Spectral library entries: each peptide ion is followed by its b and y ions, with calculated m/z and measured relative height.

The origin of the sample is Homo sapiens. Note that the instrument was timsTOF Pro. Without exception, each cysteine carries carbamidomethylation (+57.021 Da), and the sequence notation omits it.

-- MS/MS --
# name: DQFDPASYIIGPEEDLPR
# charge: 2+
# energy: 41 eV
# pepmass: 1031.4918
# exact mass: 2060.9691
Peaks
  603.241: 110 <b5>
  674.278: 122 <b6>
  855.421: 487 <y7>
  912.442: 999 <y8>
  1025.526: 268 <y9>
  1037.457: 597 <b9>
  1138.610: 840 <y10>
  1150.542: 670 <b10>
  1207.563: 634 <b11>

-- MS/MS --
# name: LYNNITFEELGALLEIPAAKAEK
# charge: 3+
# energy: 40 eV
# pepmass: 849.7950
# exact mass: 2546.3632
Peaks
  277.155: 555 <b2>
  391.198: 999 <b3>
  475.287: 777 <y4>
  505.241: 381 <b4>
  535.316: 791 <y10^2>
  546.325: 250 <y5>
  591.858: 791 <y11^2>
  617.362: 361 <y6>
  618.325: 687 <b5>
  655.888: 520 <y13^2>
  714.414: 978 <y7>
  719.372: 506 <b6>
  776.951: 666 <y15^2>
  827.499: 361 <y8>
  915.006: 430 <y17^2>
  956.541: 187 <y9>
  965.530: 250 <y18^2>
  1069.625: 500 <y10>
  1079.094: 666 <y20^2>
  1124.526: 361 <b9>
  1136.115: 715 <y21^2>
  1136.615: 624 <b21^2>
  1182.709: 270 <y11>
  1253.746: 229 <y12>
  1365.668: 520 <b12>
  1423.852: 201 <y14>

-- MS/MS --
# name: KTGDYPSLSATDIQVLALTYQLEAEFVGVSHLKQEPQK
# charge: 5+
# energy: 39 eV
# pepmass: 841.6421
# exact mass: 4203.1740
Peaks
  372.224: 702 <y3>
  565.262: 190 <b5>
  625.846: 388 <y11^2>
  629.325: 999 <y5>
  662.314: 768 <b6>
  739.362: 908 <b14^2>
  749.346: 479 <b7>
  813.436: 793 <y14^2>
  862.430: 759 <b8>
  913.476: 603 <y16^2>
  1034.047: 405 <y18^2>
  1069.554: 438 <b20^2>
  1166.103: 784 <y20^2>
  1250.685: 429 <y11>

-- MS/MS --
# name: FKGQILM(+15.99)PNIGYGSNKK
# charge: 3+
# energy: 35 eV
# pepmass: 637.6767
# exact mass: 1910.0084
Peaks
  287.671: 739 <b5^2>
  333.192: 746 <b3>
  417.731: 999 <b7^2>
  461.251: 295 <b4>
  533.304: 964 <y5>
  539.288: 626 <y10^2>
  687.419: 500 <b6>
  696.367: 668 <y6>
  753.389: 830 <y7>
  834.454: 584 <b7>
  866.473: 387 <y8>
  882.477: 422 <y16^2>
  1045.550: 429 <b9>
  1077.569: 626 <y10>

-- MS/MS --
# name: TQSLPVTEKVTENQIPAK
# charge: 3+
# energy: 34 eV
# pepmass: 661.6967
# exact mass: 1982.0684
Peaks
  230.114: 655 <b2>
  315.203: 547 <y3>
  317.146: 607 <b3>
  556.345: 526 <y5>
  564.325: 999 <y10^2>
  670.388: 283 <y6>
  679.370: 851 <y12^2>
  728.904: 135 <y13^2>
  777.430: 574 <y14^2>
  799.431: 412 <y7>
  833.972: 742 <y15^2>
  877.488: 574 <y16^2>
  900.479: 250 <y8>
  999.547: 567 <y9>

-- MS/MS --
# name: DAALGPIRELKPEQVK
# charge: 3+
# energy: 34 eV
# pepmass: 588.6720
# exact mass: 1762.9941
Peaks
  600.335: 942 <y5>
  668.901: 634 <y11^2>
  697.412: 796 <y12^2>
  728.430: 341 <y6>
  753.954: 894 <y13^2>
  789.472: 999 <y14^2>

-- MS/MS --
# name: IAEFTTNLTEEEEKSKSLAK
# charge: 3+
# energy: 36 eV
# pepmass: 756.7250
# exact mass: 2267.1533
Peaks
  314.171: 650 <b3>
  461.239: 496 <b4>
  510.290: 490 <y9^2>
  546.361: 490 <y5>
  689.857: 456 <y12^2>
  746.399: 490 <y13^2>
  761.488: 416 <y7>
  803.420: 623 <y14^2>
  853.944: 939 <y15^2>
  890.531: 409 <y8>
  904.468: 697 <y16^2>
  978.002: 999 <y17^2>
  1019.573: 456 <y9>
  1042.523: 429 <y18^2>
  1078.042: 523 <y19^2>
  1148.616: 255 <y10>
  1378.706: 329 <y12>

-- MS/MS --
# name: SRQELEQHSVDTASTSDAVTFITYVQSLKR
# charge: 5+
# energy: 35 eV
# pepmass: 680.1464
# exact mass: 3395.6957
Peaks
  497.788: 999 <y8^2>
  501.242: 761 <b4>
  548.263: 925 <b9^2>
  614.326: 483 <b5>
  631.389: 712 <y5>
  655.310: 663 <b11^2>
  678.388: 434 <y11^2>
  705.834: 696 <b12^2>
  727.922: 549 <y12^2>
  730.457: 450 <y6>
  741.353: 369 <b13^2>
  743.368: 426 <b6>
  871.427: 532 <b7>
  893.520: 500 <y7>
  936.422: 794 <b17^2>
  994.568: 852 <y8>
  1008.486: 369 <b8>
  1194.586: 508 <b10>

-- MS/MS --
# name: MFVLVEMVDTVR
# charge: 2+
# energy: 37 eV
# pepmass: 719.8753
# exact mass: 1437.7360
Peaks
  279.116: 552 <b2>
  378.185: 999 <b3>
  490.262: 116 <y4>
  491.269: 189 <b4>
  589.330: 259 <y5>
  590.337: 35 <b5>
  720.371: 301 <y6>
  849.413: 629 <y7>
  850.420: 247 <b7>
  948.482: 312 <y8>
  949.489: 108 <b8>
  1061.566: 336 <y9>
  1160.634: 193 <y10>

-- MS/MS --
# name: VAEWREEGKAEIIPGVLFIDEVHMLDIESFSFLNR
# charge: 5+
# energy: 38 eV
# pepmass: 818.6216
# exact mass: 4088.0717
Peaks
  318.677: 71 <y5^2>
  543.272: 587 <b9^2>
  549.314: 738 <y4>
  636.346: 880 <y5>
  643.312: 71 <b11^2>
  699.854: 896 <b12^2>
  756.396: 428 <b13^2>
  771.378: 365 <b6>
  783.415: 380 <y6>
  833.433: 587 <b15^2>
  870.447: 951 <y7>
  882.968: 468 <b16^2>
  999.489: 444 <y8>
  1013.044: 428 <b18^2>
  1033.007: 507 <y17^2>
  1085.537: 380 <b9>
  1106.541: 531 <y18^2>
  1163.083: 999 <y19^2>

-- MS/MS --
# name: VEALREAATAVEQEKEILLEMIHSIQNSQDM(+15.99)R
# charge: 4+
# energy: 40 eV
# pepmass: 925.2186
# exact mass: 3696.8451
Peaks
  322.154: 476 <y2>
  413.239: 860 <b4>
  616.278: 446 <y10^2>
  620.830: 915 <b12^2>
  684.859: 392 <b13^2>
  877.950: 492 <b16^2>
  894.373: 776 <y7>
  934.492: 999 <b17^2>
  991.034: 515 <b18^2>
  1007.457: 469 <y8>
  1012.542: 300 <b10>
  1037.009: 423 <y17^2>
  1094.490: 507 <y9>
  1231.548: 361 <y10>
  1234.159: 738 <b22^2>